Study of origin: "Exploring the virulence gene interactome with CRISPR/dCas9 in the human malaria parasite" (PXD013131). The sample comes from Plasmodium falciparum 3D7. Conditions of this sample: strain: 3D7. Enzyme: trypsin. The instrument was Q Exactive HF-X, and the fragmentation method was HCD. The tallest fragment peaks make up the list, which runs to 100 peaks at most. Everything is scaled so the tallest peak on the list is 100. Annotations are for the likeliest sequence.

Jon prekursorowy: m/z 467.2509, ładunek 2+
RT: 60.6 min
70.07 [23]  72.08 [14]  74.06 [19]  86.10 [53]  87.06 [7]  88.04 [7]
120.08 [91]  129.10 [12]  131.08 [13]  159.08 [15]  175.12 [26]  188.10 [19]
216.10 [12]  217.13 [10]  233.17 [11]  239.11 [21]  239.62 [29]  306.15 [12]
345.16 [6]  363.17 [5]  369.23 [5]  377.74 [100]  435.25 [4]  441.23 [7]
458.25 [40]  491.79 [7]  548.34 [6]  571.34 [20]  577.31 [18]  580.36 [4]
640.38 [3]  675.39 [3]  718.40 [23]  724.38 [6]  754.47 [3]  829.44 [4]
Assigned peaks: 175.12 = y1+ +R | 458.25 = y3+ +PW | 571.34 = y4+ +L | 718.40 = y5+ +F | 216.10 = b2+ +NT | 363.17 = b3+ +F | 441.23 = y3-NH3+ | 345.16 = b3-H2O+ | 87.06 = a1+ | 188.10 = a2+ | 70.07 = immonium P | 74.06 = immonium T | 86.10 = immonium L/I | 120.08 = immonium F
Top candidate: NTFLPWR - strong
Molecular formula: C45H64N12O10; Matched intensity: 54%; Bonds covered: 4 of 6; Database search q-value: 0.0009; Source protein: Exported protein 3 (PF3D7_1024800, Q8IJF6); Protein positions: 647-653